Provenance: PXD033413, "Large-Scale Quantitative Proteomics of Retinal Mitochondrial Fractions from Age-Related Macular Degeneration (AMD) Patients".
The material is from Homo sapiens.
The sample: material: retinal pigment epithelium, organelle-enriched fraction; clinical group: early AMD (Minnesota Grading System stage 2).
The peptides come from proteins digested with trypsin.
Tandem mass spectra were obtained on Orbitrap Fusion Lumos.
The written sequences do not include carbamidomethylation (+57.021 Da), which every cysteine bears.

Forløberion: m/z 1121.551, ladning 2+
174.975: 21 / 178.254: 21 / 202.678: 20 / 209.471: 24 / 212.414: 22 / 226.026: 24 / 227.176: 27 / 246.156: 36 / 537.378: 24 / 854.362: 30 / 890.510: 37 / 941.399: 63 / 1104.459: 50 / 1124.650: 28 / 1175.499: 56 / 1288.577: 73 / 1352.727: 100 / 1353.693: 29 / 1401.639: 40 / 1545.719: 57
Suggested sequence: LLLNNEGSLLAYSGYGDTDAR 0.90
Elemental formula: C97H152N26O35
Bond coverage: 8 of 20
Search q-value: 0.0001
Measured neutral mass: 2241.087 Da
Residues the ladder does not order: L3-E6, G7-L9, G14-D19, A20-R21
Marked peaks: 227.18 is b2; 246.16 is y2; 854.36 is y8; 941.40 is y9; 1104.46 is y10; 1175.50 is y11; 1288.58 is y12; 1545.72 is y15